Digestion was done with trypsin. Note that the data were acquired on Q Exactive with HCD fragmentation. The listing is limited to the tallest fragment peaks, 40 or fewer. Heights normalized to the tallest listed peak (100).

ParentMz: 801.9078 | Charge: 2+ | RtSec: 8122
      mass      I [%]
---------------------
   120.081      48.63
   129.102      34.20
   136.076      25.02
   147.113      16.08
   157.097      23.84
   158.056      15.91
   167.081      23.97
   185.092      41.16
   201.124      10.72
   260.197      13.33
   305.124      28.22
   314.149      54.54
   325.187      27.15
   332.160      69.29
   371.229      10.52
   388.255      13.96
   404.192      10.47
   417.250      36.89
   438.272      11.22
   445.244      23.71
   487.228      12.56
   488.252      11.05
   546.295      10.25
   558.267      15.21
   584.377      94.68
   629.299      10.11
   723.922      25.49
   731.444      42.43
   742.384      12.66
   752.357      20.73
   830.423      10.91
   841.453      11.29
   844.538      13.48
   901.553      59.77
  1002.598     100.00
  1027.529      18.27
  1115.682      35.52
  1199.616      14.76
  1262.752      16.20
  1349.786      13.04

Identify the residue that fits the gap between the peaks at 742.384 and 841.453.
For a gap of 99.069, the match is valine (V), with residue mass 99.068.

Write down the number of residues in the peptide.
The peptide has 13 residues.

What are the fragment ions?
629.299 = y5; 742.384 = y6 +I; 841.453 = y7 +V; 1027.529 = y8 +W; 1199.616 = y10 +TA; 158.056 = b1 +[+43.0058]-N; 305.124 = b2 +F; 404.192 = b3 +V; 487.228 = b4-H2O; 558.267 = b5-H2O; 120.081 = imm. F

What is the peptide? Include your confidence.
1. [+43.0058]-NFVTAWVINNPER | 90%

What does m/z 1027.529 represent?
m/z 1027.529 is assigned as y8, that is, the last 8 residues (WVINNPER), charge 1+.

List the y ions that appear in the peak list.
y5, y6, y7, y8 and y10.

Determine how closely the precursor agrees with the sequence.
Calculation gives m/z 801.9048, hence an error of +3.7 ppm.

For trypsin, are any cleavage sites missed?
None present.